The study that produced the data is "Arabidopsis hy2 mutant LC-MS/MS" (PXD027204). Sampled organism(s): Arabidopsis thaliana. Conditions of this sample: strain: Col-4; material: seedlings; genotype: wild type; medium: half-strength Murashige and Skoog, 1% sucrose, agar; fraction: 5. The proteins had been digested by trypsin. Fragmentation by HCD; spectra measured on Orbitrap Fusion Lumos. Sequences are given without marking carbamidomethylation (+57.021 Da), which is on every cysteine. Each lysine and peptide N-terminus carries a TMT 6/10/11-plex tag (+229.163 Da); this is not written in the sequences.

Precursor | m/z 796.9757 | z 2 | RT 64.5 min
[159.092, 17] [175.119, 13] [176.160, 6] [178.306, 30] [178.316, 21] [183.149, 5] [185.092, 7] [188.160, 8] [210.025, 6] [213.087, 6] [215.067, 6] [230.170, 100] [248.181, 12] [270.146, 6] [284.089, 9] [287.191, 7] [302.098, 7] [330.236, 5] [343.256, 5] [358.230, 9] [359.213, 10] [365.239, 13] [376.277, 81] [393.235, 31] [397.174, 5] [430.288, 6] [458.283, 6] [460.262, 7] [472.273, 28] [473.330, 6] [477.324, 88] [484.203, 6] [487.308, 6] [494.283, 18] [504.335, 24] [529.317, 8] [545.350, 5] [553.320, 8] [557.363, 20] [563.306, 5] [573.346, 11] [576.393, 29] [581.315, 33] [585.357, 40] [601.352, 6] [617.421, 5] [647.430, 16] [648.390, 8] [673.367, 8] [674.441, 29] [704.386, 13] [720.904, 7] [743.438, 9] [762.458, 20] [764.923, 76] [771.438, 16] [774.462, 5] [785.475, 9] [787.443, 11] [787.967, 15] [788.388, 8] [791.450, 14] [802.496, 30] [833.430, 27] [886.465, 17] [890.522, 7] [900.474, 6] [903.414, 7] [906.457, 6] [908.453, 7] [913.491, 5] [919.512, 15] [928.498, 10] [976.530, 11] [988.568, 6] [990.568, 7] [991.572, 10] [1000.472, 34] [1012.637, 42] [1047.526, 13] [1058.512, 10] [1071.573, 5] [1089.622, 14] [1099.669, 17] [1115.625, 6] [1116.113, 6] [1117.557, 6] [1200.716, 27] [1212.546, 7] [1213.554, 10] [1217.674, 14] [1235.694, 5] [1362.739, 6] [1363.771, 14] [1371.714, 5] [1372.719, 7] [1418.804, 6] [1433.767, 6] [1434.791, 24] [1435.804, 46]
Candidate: YTSPIQGLQK 99%
Modifications: only the fixed ones | Calculated monoisotopic mass: 1591.9339 Da | Mass error: +1.8 ppm | Bonds covered: 8 of 9 | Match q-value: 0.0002 | Precursor neutral mass: 1591.937 Da | Residues the ladder does not order: P4-I5
Matched peaks:
230.170: tag ion
365.239: a1
376.277: y1
393.235: b1
487.308: y2-NH3
494.283: b2
504.335: y2
553.320: a3
563.306: b3-H2O
581.315: b3
617.421: y3
674.441: y4
785.475: y5-NH3
787.967: prec-H2O++
791.450: b5
802.496: y5
919.512: b6
976.530: b7
1012.637: y7
1089.622: b8
1099.669: y8
1200.716: y9
1217.674: b9